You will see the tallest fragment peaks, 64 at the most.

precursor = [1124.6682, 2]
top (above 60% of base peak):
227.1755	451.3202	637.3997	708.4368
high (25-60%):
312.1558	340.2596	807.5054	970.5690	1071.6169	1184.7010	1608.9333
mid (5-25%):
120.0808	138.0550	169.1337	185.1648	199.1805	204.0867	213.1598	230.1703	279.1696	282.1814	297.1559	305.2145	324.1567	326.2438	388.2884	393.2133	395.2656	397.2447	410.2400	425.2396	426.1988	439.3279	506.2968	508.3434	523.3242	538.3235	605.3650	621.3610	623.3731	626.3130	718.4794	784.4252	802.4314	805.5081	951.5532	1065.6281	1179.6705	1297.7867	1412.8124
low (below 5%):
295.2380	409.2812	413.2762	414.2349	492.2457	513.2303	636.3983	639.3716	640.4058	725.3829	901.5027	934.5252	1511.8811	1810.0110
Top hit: LLIVSNPVDILTYVAWK(+304.21)
Probability correct: 80%
Other contenders: IIIVSNPVDILTYVAWK(+304.21), 15%
The I/L forms fit the peaks equally well.
Measured neutral mass: 2247.322 Da
Ion assignments, assuming the first: 185.16 is internal-IV-CO, 199.18 is a2, 213.16 is internal-IV, 227.18 is b2, 305.21 is cleaved tag, 312.16 is internal-PVD, 326.24 is internal-LIV, 340.26 is b3, 413.28 is internal-LIVS, 414.23 is internal-IVSN, 425.24 is internal-PVDI, 426.20 is internal-NPVD, 439.33 is b4, 451.32 is y1, 538.32 is internal-PVDIL, 623.37 is b6-NH3, 637.40 is y2, 639.37 is internal-PVDILT, 640.41 is b6, 708.44 is y3, 807.51 is y4, 934.53 is b9-NH3, 951.55 is b9, 970.57 is y5, 1071.62 is y6, 1184.70 is y7, 1297.79 is y8, 1412.81 is y9, 1511.88 is y10, 1608.93 is y11, 1810.01 is y13

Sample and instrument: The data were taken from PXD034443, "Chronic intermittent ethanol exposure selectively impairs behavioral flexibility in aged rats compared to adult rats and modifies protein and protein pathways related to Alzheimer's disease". The sample under study is from Rattus norvegicus. Experimental condition: material: hippocampus; time: young adult (8 weeks old at start); tmt mix: ethanol gavage and water gavage rats; fraction: 1. Proteolysis was carried out with trypsin. Data were collected on Q Exactive HF.